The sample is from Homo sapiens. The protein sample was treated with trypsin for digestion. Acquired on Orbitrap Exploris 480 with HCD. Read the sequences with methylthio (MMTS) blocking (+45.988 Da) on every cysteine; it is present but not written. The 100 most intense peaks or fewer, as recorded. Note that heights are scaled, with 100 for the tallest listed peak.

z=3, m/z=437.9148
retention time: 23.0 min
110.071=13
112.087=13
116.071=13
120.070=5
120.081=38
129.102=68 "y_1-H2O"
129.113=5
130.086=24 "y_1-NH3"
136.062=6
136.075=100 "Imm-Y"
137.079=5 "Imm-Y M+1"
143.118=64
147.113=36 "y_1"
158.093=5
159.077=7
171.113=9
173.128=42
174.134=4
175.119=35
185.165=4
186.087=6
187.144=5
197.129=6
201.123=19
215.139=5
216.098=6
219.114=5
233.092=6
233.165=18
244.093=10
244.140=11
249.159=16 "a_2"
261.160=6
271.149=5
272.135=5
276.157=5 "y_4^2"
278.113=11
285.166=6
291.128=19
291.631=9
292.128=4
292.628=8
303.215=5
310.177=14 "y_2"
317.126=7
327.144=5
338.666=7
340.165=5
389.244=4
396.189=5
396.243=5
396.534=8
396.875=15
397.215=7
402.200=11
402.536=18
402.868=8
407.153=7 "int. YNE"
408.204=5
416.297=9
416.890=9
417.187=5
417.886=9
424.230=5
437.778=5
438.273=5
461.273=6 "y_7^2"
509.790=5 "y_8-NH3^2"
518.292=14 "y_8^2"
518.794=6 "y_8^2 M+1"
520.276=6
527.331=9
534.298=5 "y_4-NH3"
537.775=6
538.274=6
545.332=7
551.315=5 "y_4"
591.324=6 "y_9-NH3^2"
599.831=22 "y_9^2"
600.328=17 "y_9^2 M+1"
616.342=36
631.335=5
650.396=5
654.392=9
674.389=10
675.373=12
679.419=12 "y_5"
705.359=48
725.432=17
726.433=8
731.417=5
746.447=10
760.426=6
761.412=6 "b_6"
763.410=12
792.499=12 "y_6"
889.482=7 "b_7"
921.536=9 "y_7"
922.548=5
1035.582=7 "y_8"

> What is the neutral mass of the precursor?
1310.723 Da, the result of (m/z minus 1.00728) times 3.

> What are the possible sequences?
IYNELKQIYK
Conf.: almost certain

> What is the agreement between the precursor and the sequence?
The error is -0.7 ppm, given a calculated m/z of 437.9151.

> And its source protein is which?
LINE-1 retrotransposable element ORF2 protein (O00370), residues 1053 to 1062.

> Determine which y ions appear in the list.
y1, y2, y4, y5, y6, y7, y8 and y9.